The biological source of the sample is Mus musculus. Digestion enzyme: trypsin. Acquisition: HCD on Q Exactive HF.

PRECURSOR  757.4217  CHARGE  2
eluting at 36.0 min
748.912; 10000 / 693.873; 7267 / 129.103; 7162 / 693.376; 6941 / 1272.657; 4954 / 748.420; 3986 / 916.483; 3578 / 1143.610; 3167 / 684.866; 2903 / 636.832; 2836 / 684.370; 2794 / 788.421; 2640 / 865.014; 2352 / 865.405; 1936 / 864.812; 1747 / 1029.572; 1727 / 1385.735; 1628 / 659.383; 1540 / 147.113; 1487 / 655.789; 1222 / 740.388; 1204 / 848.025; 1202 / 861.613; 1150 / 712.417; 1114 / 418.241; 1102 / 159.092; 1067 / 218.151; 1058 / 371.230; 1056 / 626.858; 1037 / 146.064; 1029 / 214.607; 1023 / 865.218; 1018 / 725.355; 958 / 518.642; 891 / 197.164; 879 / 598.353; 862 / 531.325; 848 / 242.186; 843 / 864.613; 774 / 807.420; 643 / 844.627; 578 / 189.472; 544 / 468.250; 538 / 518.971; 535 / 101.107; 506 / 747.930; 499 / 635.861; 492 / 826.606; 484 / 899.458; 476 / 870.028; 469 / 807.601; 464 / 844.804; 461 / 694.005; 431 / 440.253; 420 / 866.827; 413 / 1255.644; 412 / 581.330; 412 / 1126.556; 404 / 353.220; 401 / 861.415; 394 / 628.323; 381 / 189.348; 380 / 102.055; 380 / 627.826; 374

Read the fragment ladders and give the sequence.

The neutral mass of the precursor (m/z 757.4217, 2+) is 1512.829 Da.

y ladder, read from the C-terminal end, beginning with water plus a proton (19.018):
y1 147.113: +128.095 = K
y3 418.241: +271.128 = a gap that may be D + R (this step gives no order)
y4 531.325: +113.084 = L/I
y5 659.383: +128.058 = Q
y6 788.421: +129.038 = E
y7 916.483: +128.062 = Q
y8 1029.572: +113.089 = L/I
y9 1143.610: +114.038 = N
y10 1272.657: +129.047 = E
y11 1385.735: +113.078 = L/I
Last y -> MH+ (whole peptide): 128.10 = K

The b ladder begins at 1.007 (a proton) and is read from the N-terminus:
b2 242.186: +241.179 = a gap that may be K + L/I (this step gives no order)
b3 371.230: +129.044 = E
b5 598.353: +227.123 = a gap that may be A + R, or L/I + N, or Q + V (this step gives no order)

Together the steps give KLENLQEQL{271.128}K, with each open stretch written as its mass. Read L as L or I.

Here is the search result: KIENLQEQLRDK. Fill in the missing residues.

271.128 Da is RD, whose residues add up to 271.128.
The whole peptide comes to 1512.826 Da, against 1512.829 measured.

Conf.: 0.99
Identified fragments:
- a(1), 101.11
- imm E, 102.06
- y(1)-H2O, 129.10
- y(1), 147.11
- b(2), 242.19
- b(3)-H2O, 353.22
- b(3), 371.23
- y(3), 418.24
- b(4)-NH3, 468.25
- y(4), 531.33
- b(5)-NH3, 581.33
- b(5), 598.35
- b(10)^2, 626.86
- y(10)-H2O^2, 627.83
- y(10)-NH3^2, 628.32
- y(10)^2, 636.83
- y(5), 659.38
- b(11)^2, 684.37
- y(11)-NH3^2, 684.87
- y(11)^2, 693.38
- y(11)^2 isotope, 693.87
- precursor-H2O^2, 748.42
- precursor-NH3^2, 748.91
- y(6), 788.42
- y(7)-NH3, 899.46
- y(7), 916.48
- y(8), 1029.57
- y(9), 1143.61
- y(10)-NH3, 1255.64
- y(10), 1272.66
- y(11), 1385.74